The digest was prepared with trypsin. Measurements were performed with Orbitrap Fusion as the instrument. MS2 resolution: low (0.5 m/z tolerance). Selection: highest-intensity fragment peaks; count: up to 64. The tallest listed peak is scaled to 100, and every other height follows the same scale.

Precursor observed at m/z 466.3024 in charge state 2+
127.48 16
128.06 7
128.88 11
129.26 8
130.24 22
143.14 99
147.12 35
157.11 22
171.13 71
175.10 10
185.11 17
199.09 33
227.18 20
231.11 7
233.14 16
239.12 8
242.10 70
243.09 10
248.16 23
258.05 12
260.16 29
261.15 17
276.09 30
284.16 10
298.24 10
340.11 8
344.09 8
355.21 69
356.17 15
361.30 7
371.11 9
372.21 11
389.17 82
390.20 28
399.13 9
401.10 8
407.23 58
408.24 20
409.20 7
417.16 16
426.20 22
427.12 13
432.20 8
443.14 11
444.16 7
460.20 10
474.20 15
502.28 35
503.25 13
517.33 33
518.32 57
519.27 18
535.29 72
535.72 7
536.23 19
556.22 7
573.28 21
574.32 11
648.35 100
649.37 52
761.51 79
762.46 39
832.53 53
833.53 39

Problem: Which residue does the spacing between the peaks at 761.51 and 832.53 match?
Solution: A difference of 71.02 is observed; it matches alanine (A), residue mass 71.04.

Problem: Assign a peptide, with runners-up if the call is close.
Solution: VAIIQFIK [99%]

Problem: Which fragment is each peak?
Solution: y5 at 648.35, a2 at 143.14, y3-H2O at 389.17, y6 at 761.51, y4 at 535.29, b2 at 171.13, y2-H2O at 242.10, y3 at 407.23, y7 at 832.53, y5 isotope at 649.37, y6 isotope at 762.46, y1 at 147.12, y2 at 260.16, y3 isotope at 408.24, b3 at 284.16